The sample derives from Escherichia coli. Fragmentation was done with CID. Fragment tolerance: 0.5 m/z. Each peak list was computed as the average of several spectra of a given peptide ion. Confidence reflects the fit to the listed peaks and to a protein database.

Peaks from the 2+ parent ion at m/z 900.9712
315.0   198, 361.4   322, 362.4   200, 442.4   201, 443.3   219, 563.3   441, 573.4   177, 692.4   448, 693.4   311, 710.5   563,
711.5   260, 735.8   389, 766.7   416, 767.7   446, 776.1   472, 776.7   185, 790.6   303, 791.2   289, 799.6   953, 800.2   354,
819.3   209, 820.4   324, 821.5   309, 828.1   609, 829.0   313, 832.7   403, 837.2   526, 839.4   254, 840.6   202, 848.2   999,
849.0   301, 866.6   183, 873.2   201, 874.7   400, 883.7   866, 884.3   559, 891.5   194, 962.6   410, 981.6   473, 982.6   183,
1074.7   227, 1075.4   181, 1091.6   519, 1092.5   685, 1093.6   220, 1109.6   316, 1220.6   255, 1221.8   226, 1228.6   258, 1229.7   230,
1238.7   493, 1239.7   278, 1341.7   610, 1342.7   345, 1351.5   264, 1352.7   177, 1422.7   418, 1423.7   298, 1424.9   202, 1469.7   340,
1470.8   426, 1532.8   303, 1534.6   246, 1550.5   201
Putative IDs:
1) HLQALEQAAEHLQQGK - 99%
Matched intensity: 47%; Taxon: Escherichia coli
Explained peaks:
ion	m/z
y(4)-NH3	443.3
b(5)	563.3
y(5)	573.4
b(6)	692.4
y(6)	710.5
y(6) iso1	711.5
y(14)^2	776.1
b(14)^2	799.6
b(7)	820.4
b(15)^2	828.1
y(15)^2	832.7
y(7)	839.4
b(8)	891.5
b(9)	962.6
y(9)	981.6
y(9) iso1	982.6
b(10)	1091.6
y(10)	1109.6
y(11)-H2O	1220.6
b(11)	1228.6
b(11) iso1	1229.7
y(11)	1238.7
y(11) iso1	1239.7
b(12)	1341.7
b(12) iso1	1342.7
y(13)	1422.7
y(13) iso1	1423.7
b(13)	1469.7